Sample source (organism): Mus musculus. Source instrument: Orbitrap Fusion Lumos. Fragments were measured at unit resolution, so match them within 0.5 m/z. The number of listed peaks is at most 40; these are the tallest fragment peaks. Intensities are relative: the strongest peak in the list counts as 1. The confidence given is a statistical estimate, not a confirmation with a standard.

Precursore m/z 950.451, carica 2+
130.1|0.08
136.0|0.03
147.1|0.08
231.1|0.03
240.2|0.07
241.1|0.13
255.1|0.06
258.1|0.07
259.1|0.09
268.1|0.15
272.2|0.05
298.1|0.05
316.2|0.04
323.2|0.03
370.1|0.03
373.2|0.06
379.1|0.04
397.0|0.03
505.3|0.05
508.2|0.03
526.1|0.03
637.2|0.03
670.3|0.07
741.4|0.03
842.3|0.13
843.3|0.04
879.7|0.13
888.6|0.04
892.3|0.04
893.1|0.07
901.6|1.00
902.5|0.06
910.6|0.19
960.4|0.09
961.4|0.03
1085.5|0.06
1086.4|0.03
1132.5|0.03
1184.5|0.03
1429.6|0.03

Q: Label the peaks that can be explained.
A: 272.2: y2 +PR, 373.2: y3 +T, 670.3: y6 +PAE, 741.4: y7 +A, 842.3: y8 +T, 1085.5: y10 +QD, 1184.5: y11 +V, 268.1: b2 +[Ammonia-loss]-QR, 255.1: y2-NH3, 505.3: b5-H3PO4, 960.4: b9-H3PO4, 1132.5: b11-H3PO4, 1429.6: b14-H3PO4, 240.2: a2, 901.6: precursor-H3PO4++, 843.3: y8 M+1, 961.4: b9-H3PO4 M+1, 1086.4: y10 M+1

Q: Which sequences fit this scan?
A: [Ammonia-loss]-QRPAS[Phospho]LVQDTAPAETPR
Confidence: 0.99
Alternative assignments: none found